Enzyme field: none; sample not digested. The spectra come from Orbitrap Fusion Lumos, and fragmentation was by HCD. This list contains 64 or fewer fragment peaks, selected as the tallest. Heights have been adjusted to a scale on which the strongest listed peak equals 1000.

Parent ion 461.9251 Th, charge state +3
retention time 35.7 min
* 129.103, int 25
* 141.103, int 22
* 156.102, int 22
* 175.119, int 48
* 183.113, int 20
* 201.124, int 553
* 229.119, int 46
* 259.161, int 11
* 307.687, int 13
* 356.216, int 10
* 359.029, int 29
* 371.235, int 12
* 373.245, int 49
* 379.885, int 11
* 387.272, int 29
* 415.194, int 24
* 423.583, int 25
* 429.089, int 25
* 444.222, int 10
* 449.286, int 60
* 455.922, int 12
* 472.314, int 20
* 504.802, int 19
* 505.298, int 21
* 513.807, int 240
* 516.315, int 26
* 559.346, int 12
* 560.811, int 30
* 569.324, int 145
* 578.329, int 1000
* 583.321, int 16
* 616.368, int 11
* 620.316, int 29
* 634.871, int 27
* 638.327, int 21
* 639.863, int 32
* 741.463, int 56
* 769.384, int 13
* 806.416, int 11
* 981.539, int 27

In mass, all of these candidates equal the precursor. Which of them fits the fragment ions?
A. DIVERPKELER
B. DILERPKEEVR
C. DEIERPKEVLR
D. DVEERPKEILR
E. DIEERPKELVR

E. How many b and y ions match? 4 for A, 5 for B, 8 for C, 2 for D and 10 for E.

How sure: 99%
Explained peaks: 175.119 (y1) | 201.124 (a2) | 229.119 (b2) | 371.235 (y6++) | 387.272 (y3) | 415.194 (EER internal) | 423.583 (y10+++) | 449.286 (y7++) | 455.922 (prec-H2O+++) | 504.802 (y8-H2O++) | 505.298 (y8-NH3++) | 513.807 (y8++) | 516.315 (y4) | 569.324 (y9-H2O++) | 578.329 (y9++) | 634.871 (y10++) | 741.463 (y6)